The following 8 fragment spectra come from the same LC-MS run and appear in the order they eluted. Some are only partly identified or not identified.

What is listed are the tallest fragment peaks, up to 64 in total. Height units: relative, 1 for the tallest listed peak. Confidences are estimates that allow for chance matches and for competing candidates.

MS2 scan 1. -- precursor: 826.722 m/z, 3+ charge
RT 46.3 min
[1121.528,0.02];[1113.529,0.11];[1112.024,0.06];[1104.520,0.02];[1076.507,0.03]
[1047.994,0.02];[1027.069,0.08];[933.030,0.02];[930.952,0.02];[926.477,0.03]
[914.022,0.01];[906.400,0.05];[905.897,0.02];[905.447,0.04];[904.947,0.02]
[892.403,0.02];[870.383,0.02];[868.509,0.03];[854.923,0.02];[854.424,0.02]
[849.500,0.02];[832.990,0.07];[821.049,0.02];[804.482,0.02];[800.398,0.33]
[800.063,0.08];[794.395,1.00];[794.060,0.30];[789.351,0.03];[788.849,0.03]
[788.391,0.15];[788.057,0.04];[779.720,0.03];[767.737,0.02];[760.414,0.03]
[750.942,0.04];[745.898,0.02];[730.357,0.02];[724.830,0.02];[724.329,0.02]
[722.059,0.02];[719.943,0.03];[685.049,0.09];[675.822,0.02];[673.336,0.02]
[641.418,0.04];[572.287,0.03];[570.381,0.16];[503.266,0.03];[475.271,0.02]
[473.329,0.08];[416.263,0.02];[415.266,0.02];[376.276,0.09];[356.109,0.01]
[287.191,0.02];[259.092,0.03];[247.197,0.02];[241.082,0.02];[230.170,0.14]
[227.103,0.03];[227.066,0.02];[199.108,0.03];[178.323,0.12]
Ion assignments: 376.276 [y1 +K[TMT6plex]]; 473.329 [y2 +P]; 570.381 [y3 +P]; 641.418 [y4 +A]; 804.482 [y5 +Y]; 854.424 [y13^2]; 904.947 [y14^2 +T]; 287.191 [b1 +[TMT6plex]-G]; 503.266 [b3 +SE]; 572.287 [b4-98]; 673.336 [b5-98]; 730.357 [b6-98]; 926.477 [b8-98]; 724.329 [b12-98^2]; 788.849 [b13-98^2]; 870.383 [b14-98^2]; 905.897 [b15-98^2]; 475.271 [a3]; 794.060 [precursor-98^3]; 821.049 [precursor-17^3]; 230.170 [tag ion]; 724.830 [b12-98^2 M+1]; 789.351 [b13-98^2 M+1]; 854.923 [y13^2 M+1]
Top hit: [TMT6plex]-GSES[Phospho]TGPVTC[Methylthio]RDEYAPPK[TMT6plex]
Probability correct: 90%
Also possible: [TMT6plex]-GSEST[Phospho]GPVTC[Methylthio]RDEYAPPK[TMT6plex] - 5%
Same sequence; the site is what is uncertain.
Monoisotopic mass: 2477.1374 Da

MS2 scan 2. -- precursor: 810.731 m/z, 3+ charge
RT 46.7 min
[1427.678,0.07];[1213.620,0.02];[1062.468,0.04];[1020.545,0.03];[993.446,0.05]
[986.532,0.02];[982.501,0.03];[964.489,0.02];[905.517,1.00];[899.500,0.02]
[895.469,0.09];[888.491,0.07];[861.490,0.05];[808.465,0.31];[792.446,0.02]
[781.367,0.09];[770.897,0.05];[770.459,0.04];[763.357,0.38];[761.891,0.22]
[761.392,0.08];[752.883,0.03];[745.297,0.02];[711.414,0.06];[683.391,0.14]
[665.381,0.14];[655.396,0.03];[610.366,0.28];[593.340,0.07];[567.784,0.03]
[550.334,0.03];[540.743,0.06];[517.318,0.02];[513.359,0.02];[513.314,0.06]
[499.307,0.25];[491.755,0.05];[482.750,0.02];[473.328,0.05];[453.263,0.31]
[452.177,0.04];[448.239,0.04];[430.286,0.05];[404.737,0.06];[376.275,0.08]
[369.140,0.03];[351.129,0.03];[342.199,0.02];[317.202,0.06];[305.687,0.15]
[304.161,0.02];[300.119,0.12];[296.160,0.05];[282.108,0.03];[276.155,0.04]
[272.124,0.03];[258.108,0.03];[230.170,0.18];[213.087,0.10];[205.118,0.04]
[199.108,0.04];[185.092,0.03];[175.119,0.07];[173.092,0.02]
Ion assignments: 175.119 [y1 +R]; 513.314 [y4 +PQL]; 610.366 [y5 +P]; 305.687 [y5^2]; 711.414 [y6 +T]; 808.465 [y7 +P]; 404.737 [y7^2]; 905.517 [y8 +P]; 453.263 [y8^2]; 1020.545 [y9 +D]; 317.202 [b1 +[TMT6plex]-S]; 430.286 [b2 +L]; 781.367 [b5 +S[Phospho]PS]; 993.446 [b7 +PD]; 593.340 [y5-17]; 888.491 [y8-17]; 499.307 [b3-98]; 683.391 [b5-98]; 763.357 [b5-18]; 895.469 [b7-98]; 982.501 [b8-98]; 1062.468 [b8-18]; 1427.678 [b13-98]; 173.092 [internal-TA]; 185.092 [internal-PS]; 199.108 [internal-PT]; 213.087 [internal-PD]; 258.108 [internal-AAD]; 282.108 [internal-SPD-18]; 296.160 [internal-PPT]; 300.119 [internal-SPD]; 230.170 [tag ion]
Top hit: [TMT6plex]-SLS[Phospho]PSPDSSTAADPPTPPQLR
Probability correct: 75%
Also possible: [TMT6plex]-SLSPS[Phospho]PDSSTAADPPTPPQLR - 25%
Same sequence; the site is what is uncertain.

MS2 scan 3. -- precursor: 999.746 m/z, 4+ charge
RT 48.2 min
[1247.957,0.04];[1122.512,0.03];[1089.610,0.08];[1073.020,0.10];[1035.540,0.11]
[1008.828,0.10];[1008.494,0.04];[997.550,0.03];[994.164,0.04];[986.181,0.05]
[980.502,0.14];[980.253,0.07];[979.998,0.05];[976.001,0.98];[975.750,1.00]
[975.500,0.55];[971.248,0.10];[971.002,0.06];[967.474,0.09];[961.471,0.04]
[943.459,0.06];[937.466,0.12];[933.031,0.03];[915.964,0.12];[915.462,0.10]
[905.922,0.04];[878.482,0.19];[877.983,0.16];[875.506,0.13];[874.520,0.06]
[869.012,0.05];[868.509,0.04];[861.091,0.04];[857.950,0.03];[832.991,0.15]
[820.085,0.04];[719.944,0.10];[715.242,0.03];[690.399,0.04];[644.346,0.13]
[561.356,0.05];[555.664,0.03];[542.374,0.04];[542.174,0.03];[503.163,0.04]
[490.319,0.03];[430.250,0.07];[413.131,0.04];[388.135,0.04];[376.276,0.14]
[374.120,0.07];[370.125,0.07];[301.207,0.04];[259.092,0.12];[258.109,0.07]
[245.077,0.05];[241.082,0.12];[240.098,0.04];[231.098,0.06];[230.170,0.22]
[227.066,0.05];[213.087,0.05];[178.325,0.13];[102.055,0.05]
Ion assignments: 376.276 [y1 +K[TMT6plex]]; 490.319 [y2 +N]; 561.356 [y3 +A]; 690.399 [y4 +E]; 874.520 [y6 +AI]; 1089.610 [y9 +AGS]; 877.983 [y15^2]; 301.207 [b1 +[TMT6plex]-A]; 430.250 [b2 +E]; 644.346 [b4 +VD]; 943.459 [b7-98]; 857.950 [b12-98^2]; 915.462 [b13-98^2]; 102.055 [immonium E]; 230.170 [tag ion]; 878.482 [y15^2 M+1]; 915.964 [b13-98^2 M+1]
Top hit: [TMT6plex]-AEVDT[Phospho]ESGEK[TMT6plex]VEDQGEPRPSLDAGSAIEANK[TMT6plex]
Probability correct: 45%
Also possible: [TMT6plex]-AEVDTES[Phospho]GEK[TMT6plex]VEDQGEPRPSLDAGSAIEANK[TMT6plex] - 45%
Same sequence; the site is what is uncertain.

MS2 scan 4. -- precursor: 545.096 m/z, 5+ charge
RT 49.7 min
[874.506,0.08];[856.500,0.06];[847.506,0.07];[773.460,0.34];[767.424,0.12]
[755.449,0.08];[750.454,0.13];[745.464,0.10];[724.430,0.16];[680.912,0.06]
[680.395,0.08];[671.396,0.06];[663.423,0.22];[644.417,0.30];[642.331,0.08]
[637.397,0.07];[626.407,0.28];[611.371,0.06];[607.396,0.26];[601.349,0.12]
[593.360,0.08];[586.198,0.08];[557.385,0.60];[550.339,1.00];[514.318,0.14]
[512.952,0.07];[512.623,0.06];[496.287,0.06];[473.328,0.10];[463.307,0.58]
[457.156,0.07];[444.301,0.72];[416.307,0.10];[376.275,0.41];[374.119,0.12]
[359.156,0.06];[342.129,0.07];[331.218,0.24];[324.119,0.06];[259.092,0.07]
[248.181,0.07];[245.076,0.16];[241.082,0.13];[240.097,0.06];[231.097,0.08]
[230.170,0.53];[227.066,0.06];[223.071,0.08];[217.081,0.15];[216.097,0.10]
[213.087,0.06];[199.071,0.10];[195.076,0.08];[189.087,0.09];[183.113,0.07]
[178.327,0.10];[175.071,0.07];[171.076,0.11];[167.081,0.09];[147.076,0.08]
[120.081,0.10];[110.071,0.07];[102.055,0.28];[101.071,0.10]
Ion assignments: 376.275 [y1 +K[TMT6plex]]; 463.307 [y2 +S]; 550.339 [y3 +S]; 663.423 [y4 +L]; 750.454 [y5 +S]; 847.506 [y6 +P]; 331.218 [b1 +[TMT6plex]-T]; 444.301 [b2 +L]; 557.385 [b3 +L]; 644.417 [b4 +S]; 773.460 [b5 +E]; 874.506 [b6 +T]; 637.397 [y8-98^2]; 680.912 [y9-98^2]; 724.430 [y10-98^2]; 626.407 [b4-18]; 755.449 [b5-18]; 856.500 [b6-18]; 416.307 [a2]; 745.464 [a5]; 147.076 [internal-SS-28]; 171.076 [internal-TS-18]; 175.071 [internal-SS]; 189.087 [internal-TS]; 199.071 [internal-SE-18]; 213.087 [internal-ET-18]; 216.097 [internal-SQ]; 217.081 [internal-SE]; 231.097 [internal-ET]; 101.071 [immonium Q]; 102.055 [immonium E]; 230.170 [tag ion]
Top hit: [TMT6plex]-TLLSETSSQSSK[TMT6plex]S[Phospho]PSLSSK[TMT6plex]
Probability correct: 90%
Monoisotopic mass: 2720.4454 Da

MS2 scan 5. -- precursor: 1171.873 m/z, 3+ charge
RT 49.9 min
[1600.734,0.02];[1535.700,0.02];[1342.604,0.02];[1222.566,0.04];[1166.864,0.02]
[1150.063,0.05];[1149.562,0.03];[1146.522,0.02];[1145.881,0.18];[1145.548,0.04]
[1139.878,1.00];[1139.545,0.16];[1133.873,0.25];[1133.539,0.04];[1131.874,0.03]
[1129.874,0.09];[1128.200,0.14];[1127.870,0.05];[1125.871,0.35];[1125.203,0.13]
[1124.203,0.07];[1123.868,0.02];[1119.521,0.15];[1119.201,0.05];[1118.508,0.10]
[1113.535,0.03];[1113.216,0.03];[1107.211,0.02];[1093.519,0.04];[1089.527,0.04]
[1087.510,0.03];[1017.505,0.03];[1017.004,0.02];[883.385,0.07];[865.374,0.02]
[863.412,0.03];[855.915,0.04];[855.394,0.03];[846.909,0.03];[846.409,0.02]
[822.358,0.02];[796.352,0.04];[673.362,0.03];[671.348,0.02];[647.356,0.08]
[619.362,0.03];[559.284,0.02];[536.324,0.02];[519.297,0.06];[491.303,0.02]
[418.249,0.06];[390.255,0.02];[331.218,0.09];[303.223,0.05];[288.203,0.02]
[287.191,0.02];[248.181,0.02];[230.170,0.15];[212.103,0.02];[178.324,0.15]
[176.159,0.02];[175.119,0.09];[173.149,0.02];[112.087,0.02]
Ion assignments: 175.119 [y1 +R]; 288.203 [y2 +L]; 673.362 [y6]; 822.358 [y7 +C[Methylthio]]; 1118.508 [y10 +PQA]; 1146.522 [y21^2]; 331.218 [b1 +[TMT6plex]-T]; 418.249 [b2 +S]; 519.297 [b3 +T]; 647.356 [b4 +Q]; 796.352 [b5 +C[Methylthio]]; 883.385 [b6 +S]; 1093.519 [b8 +PL]; 1222.566 [b9 +E]; 559.284 [y5-17]; 846.409 [y16-98^2]; 865.374 [b6-18]; 1149.562 [b20-98^2]; 303.223 [a1]; 390.255 [a2]; 491.303 [a3]; 619.362 [a4]; 855.394 [a6]; 112.087 [immonium R-17]; 230.170 [tag ion]; 846.909 [y16-98^2 M+1]; 1150.063 [b20-98^2 M+1]
Top hit: [TMT6plex]-TSTQC[Methylthio]SPLESTGTRPPRPGS[Phospho]PQAC[Methylthio]PNSSLR
Probability correct: 85%
Monoisotopic mass: 3512.5873 Da

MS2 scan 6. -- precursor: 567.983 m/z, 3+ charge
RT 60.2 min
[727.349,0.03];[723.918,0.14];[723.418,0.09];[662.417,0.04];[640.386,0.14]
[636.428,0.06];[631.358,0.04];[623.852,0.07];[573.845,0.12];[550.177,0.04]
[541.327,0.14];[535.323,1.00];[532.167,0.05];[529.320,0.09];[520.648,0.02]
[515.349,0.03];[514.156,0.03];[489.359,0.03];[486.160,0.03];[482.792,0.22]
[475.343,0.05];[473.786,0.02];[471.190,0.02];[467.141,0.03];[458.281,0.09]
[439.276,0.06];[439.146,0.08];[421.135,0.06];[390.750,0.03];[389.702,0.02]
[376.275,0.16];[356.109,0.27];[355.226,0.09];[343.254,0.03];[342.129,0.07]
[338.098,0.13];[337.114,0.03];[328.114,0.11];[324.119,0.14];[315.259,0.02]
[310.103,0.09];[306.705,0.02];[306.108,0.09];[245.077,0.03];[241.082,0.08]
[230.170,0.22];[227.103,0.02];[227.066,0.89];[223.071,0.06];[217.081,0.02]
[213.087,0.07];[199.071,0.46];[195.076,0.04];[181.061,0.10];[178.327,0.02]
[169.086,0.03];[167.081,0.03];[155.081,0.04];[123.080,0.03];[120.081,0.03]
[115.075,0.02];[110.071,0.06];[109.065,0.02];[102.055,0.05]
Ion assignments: 376.275 [y1 +K[TMT6plex]]; 390.750 [y4^2 +TFR]; 482.792 [y6^2 +PS]; 343.254 [b1 +[TMT6plex]-I]; 458.281 [b2 +D]; 515.349 [y2-17]; 662.417 [y3-17]; 473.786 [y6-18^2]; 573.845 [y8-98^2]; 631.358 [y9-98^2]; 640.386 [b4-98]; 315.259 [a1]; 535.323 [precursor-98^3]; 120.081 [immonium F]; 230.170 [tag ion]
Top hit: [TMT6plex]-IDIS[Phospho]PSTFRK[TMT6plex]
Probability correct: 98%
Monoisotopic mass: 1700.9268 Da

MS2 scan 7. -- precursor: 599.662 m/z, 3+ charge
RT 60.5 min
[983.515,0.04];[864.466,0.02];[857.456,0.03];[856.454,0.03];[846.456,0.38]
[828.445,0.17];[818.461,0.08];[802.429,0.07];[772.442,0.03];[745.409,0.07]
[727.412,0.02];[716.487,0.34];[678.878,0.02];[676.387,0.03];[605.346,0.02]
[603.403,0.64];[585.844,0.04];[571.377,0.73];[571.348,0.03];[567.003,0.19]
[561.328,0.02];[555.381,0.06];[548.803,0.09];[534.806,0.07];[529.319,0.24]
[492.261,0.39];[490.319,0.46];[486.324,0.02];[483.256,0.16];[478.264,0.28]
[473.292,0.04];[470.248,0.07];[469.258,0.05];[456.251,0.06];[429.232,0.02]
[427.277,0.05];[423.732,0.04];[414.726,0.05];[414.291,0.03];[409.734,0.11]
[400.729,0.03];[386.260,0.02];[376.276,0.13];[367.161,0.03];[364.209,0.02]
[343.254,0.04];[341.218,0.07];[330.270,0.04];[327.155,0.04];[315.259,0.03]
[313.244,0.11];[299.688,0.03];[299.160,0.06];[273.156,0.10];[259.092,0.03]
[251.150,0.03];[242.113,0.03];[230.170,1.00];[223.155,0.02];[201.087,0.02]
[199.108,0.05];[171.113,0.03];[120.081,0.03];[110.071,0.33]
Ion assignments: 376.276 [y1 +K[TMT6plex]]; 490.319 [y2 +N]; 603.403 [y3 +I]; 716.487 [y4 +L]; 427.277 [y5^2 +H]; 343.254 [b1 +[TMT6plex]-I]; 414.291 [b2 +A]; 529.319 [b3 +D]; 676.387 [b4 +F]; 473.292 [y2-17]; 585.844 [y8-98^2]; 678.878 [y10-98^2]; 745.409 [b5-98]; 846.456 [b6-98]; 983.515 [b7-98]; 492.261 [b7-98^2]; 548.803 [b8-98^2]; 605.346 [b9-98^2]; 315.259 [a1]; 567.003 [precursor-98^3]; 223.155 [internal-HL-28]; 251.150 [internal-HL]; 341.218 [internal-LIN]; 110.071 [immonium H]; 120.081 [immonium F]; 230.170 [tag ion]
Top hit: [TMT6plex]-IADFS[Phospho]THLINK[TMT6plex]
Probability correct: 95%
Monoisotopic mass: 1795.9639 Da

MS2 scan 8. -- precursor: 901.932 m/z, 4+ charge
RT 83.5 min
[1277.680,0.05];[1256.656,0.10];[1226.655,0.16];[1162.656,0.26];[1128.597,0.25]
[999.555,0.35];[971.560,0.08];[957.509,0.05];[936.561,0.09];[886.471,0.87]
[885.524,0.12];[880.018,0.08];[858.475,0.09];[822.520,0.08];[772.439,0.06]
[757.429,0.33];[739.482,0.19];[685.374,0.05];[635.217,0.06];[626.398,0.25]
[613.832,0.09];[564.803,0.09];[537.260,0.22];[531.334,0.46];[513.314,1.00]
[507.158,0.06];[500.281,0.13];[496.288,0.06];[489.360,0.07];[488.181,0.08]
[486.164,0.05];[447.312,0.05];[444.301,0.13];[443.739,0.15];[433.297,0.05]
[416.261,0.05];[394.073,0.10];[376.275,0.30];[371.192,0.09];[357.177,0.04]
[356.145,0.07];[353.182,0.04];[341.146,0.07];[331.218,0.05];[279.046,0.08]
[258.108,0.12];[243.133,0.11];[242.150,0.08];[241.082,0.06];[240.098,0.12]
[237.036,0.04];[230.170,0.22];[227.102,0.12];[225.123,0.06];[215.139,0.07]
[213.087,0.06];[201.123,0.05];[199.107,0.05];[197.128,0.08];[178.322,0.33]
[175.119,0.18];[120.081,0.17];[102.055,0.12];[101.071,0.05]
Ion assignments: 175.119 [y1 +R]; 416.261 [y4 +AGL]; 513.314 [y5 +P]; 626.398 [y6 +L]; 739.482 [y7 +L]; 1226.655 [y11]; 613.832 [y11^2]; 331.218 [b1 +[TMT6plex]-T]; 444.301 [b2 +L]; 531.334 [b3 +S]; 757.429 [b5 +PE]; 886.471 [b6 +E]; 999.555 [b7 +L]; 1128.597 [b8 +E]; 1256.656 [b9 +Q]; 496.288 [y5-17]; 822.520 [y8-64]; 936.561 [y9-64]; 1162.656 [y11-64]; 1277.680 [y12-64]; 858.475 [a6]; 971.560 [a7]; 199.107 [internal-PE-28]; 201.123 [internal-LS]; 213.087 [internal-DP]; 215.139 [internal-EL-28]; 225.123 [internal-EL-18]; 227.102 [internal-PE]; 240.098 [internal-EQ-18]; 242.150 [internal-QL]; 243.133 [internal-EL]; 258.108 [internal-EQ]; 279.046 [internal-C[Methylthio]E]; 341.146 [internal-PEN]; 353.182 [internal-LEQ-18]; 356.145 [internal-PEE]; 357.177 [internal-QLD]; 371.192 [internal-LEQ]; 394.073 [internal-DC[Methylthio]E]; 488.181 [internal-PENM[Oxidation]]; 507.158 [internal-LDC[Methylthio]E]; 101.071 [immonium Q]; 102.055 [immonium E]; 230.170 [tag ion]
Top hit: [TMT6plex]-TLSPEELEQLDC[Methylthio]ELQEMDPENM[Oxidation]LLPAGLR
Probability correct: 99%
Monoisotopic mass: 3603.7019 Da

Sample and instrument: The sample is from Mus musculus. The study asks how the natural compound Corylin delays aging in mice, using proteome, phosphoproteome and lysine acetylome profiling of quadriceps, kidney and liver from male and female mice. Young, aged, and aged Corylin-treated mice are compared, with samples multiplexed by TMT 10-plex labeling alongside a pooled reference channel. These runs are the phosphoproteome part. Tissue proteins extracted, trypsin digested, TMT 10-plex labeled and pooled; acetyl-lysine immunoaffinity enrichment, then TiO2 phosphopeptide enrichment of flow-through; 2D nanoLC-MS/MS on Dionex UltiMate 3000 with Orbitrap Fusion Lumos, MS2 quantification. The sample: strain: C57BL/6J; material: quadriceps muscle; extract: TiO2 phosphopeptide enrichment (acetyl-lysine flow-through); sex: male; mixed groups: young, aged, aged + Corylin, pooled reference. Protease used: trypsin. Mass spectrometer: Orbitrap Fusion Lumos.